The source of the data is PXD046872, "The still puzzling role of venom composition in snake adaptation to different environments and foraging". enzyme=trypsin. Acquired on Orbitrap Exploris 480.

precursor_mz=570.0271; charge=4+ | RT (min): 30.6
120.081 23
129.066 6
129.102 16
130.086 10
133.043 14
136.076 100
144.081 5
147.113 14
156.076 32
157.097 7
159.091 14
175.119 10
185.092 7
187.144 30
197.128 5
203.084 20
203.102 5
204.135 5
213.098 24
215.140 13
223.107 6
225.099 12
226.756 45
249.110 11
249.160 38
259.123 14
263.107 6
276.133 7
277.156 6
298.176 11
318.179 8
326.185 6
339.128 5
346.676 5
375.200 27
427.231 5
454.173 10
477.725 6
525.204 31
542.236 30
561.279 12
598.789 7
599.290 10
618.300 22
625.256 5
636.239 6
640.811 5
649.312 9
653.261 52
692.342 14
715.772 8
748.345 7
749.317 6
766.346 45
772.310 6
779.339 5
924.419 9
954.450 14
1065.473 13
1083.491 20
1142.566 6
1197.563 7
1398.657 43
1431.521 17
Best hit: SHDNAQLLTTIEFDHQTLGH
Assignment confidence: confident
Modifications: none
Elemental formula: C98H149N29O34
Error: -1.3 ppm
Matched intensity: 49%
Peptide ends: one end was not made by the enzyme
Order not fixed by the main ion series: S1-H2, D3-N4, F13-D14, H15-Q16
Peak assignments: immonium F 120.081; y1 156.076; int(TT-18) 185.092; int(LT-28) 187.144; int(LT-18) 197.128; int(TT) 203.102; y2 213.098; int(LT) 215.140; b2 225.099; b5^2 263.107; y3 326.185; y6^2 346.676; y4 427.231; b4 454.173; y8^2 477.725; b5 525.204; y9^2 542.236; y10^2 598.789; b6-17 636.239; y11-17^2 640.811; y11^2 649.312; b6 653.261; y6 692.342; b7-18 748.345; b7-17 749.317; b7 766.346; y8 954.450; y9-18 1065.473; y9 1083.491; y12 1398.657